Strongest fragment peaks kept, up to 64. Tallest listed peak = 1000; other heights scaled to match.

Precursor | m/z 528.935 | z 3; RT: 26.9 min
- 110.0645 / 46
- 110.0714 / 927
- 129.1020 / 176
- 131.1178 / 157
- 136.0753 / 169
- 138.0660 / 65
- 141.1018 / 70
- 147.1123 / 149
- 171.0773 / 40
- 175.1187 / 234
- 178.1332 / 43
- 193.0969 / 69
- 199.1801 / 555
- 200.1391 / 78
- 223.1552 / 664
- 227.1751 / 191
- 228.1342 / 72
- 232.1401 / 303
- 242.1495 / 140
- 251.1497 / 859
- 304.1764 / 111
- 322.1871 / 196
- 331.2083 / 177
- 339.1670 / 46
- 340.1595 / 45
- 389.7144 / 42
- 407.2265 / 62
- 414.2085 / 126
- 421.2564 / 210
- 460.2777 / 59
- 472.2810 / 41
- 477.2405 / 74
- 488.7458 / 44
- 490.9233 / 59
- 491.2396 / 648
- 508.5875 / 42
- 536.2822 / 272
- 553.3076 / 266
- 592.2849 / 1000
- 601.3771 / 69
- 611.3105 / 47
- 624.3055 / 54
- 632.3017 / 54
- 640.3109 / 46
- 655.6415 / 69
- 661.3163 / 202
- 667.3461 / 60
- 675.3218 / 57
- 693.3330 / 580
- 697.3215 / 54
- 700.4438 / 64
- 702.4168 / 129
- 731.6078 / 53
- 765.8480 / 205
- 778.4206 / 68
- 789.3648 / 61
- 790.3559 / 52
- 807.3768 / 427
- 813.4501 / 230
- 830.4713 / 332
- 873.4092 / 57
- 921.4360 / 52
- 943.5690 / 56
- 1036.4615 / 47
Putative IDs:
1. HLAVDK[GG]NTTC[Carbamidomethyl]VGR	0.99
PTMs: a diglycine remnant of ubiquitin on K6 and carbamidomethylation on C10; Formula: C64H109N23O22S; Backbone bonds with an ion: 11 of 12; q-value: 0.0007; Precursor neutral mass: 1583.783 Da; Order not shown by the fragments: H1-L2
Fragment assignments: H immonium at 110.0714, y1+ at 175.1187, a2+ at 223.1552, y2+ at 232.1401, b2+ at 251.1497, b3-H2O+ at 304.1764, b3+ at 322.1871, y3+ at 331.2083, b6++ at 389.7144, b4+ at 421.2564, b8-NH3++ at 488.7458, y4+ at 491.2396, b5+ at 536.2822, y5+ at 592.2849, y6-H2O+ at 675.3218, y6+ at 693.3330, b6+ at 778.4206, y7-H2O+ at 789.3648, y7-NH3+ at 790.3559, y7+ at 807.3768

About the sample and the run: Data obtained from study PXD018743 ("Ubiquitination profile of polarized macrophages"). Sample source (organism): Mus musculus. Experimental condition: material: macrophages; treatment: vehicle (PBS); extract: K-ε-GG ubiquitin remnant peptide enrichment. The proteins underwent trypsin digestion. The instrument was Q Exactive, and the fragmentation method was HCD.